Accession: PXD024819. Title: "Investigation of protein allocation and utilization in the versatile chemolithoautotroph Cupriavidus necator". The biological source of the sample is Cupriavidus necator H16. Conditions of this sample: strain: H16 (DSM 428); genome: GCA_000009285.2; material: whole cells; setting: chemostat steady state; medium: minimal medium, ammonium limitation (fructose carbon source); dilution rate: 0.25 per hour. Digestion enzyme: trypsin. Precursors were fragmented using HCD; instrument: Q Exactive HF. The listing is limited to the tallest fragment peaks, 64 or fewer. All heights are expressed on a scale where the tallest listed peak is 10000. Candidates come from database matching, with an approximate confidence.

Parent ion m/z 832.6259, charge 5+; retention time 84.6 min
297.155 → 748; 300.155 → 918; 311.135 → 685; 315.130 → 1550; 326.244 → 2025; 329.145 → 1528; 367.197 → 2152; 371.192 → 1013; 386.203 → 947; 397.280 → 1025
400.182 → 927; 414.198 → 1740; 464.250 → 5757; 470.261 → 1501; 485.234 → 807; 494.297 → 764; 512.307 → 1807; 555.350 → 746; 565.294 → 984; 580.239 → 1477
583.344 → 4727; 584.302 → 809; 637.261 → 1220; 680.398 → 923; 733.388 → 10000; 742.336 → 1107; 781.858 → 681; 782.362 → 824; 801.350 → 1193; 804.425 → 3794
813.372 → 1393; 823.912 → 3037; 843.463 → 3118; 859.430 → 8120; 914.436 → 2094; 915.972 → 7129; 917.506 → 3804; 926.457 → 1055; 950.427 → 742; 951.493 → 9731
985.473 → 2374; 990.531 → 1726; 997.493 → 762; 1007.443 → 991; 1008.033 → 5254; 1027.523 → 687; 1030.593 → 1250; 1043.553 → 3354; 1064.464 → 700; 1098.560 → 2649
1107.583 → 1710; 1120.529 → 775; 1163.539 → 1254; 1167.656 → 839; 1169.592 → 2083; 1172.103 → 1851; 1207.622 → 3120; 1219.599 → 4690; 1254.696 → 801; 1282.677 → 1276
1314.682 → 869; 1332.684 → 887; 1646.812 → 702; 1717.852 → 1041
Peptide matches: {"VLLADAPYFGDGLAENVAEQALAIANDYSHILAPATPYGK": "99%"}
Chemical formula: C190H288N46O59
Share of listed intensity explained: 79%
Bond coverage: 27 of 39
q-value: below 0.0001
Protein match: Electron transfer flavoprotein subunit alpha (fixB, Q0KDF9)
Position in protein: 57-96
Measured neutral mass: 4158.093 Da
Annotation: 300.16 [internal LAD] | 311.14 [internal AEQ-H2O] | 315.13 [internal AEN] | 326.24 [b3] | 329.15 [internal AEQ] | 367.20 [y3] | 371.19 [internal LADA] | 397.28 [b4] | 400.18 [internal AEQA] | 414.20 [internal AENV] | 464.25 [y4] | 494.30 [b5-H2O] | 512.31 [b5] | 555.35 [a6] | 565.29 [y5] | 580.24 [internal PYFGD] | 583.34 [b6] | 637.26 [internal PYFGDG] | 680.40 [b7] | 733.39 [y7] | 804.43 [y8] | 823.91 [y15++] | 843.46 [b8] | 859.43 [y16++] | 915.97 [y17++] | 917.51 [y9] | 951.49 [y18++] | 990.53 [b9] | 1008.03 [y19++] | 1030.59 [y10] | 1043.55 [y20++] | 1107.58 [y21++] | 1167.66 [y11] | 1172.10 [y22++] | 1207.62 [y23++] | 1219.60 [b12] | 1314.68 [b13-H2O] | 1332.68 [b13] | 1646.81 [b16] | 1717.85 [y16]